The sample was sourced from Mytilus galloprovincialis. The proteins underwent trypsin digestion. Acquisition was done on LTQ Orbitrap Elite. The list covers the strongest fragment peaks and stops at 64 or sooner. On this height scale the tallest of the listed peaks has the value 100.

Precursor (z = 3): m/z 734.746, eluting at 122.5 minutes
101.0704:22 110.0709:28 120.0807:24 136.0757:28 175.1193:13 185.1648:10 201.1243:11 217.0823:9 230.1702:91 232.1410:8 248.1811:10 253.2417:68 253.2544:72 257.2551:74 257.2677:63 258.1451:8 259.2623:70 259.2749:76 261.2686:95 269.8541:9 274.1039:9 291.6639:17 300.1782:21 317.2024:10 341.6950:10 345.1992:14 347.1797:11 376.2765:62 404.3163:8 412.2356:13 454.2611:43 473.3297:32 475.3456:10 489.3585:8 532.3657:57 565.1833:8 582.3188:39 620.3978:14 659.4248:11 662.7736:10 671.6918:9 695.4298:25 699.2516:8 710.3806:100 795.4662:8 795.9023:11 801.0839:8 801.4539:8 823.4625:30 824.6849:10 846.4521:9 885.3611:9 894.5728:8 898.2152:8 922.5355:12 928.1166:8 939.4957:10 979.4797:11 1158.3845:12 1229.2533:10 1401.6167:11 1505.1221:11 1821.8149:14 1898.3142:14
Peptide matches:
  [TMT6plex]-SHQQLVIDIDEYGVK[TMT6plex] 0.99
Mods: a TMT 6/10/11-plex tag on the N-terminus and a TMT 6/10/11-plex tag on K15; Formula: C93[13C]8H162N22[15N]2O30; Matched intensity: 39%; Cleavages seen: 11 of 14; Taxon: Mytilus galloprovincialis; Observed mass: 2201.216 Da; Peptide ends: one end was not made by the enzyme; Residues whose order the peaks leave open: I7-I9, D10-E11
Peak assignments: 376.2765 [y1] | 475.3456 [y2] | 532.3657 [y3] | 695.4298 [y4] | 939.4957 [y6] | 317.2024 [b1] | 454.2611 [b2] | 582.3188 [b3] | 291.6639 [b3²⁺] | 710.3806 [b4] | 823.4625 [b5] | 412.2356 [b5²⁺] | 922.5355 [b6] | 347.1797 [b4-NH3²⁺] | 795.4662 [a5] | 101.0704 [Imm-Q] | 110.0709 [Imm-H] | 136.0757 [Imm-Y] | 230.1702 [intact tag]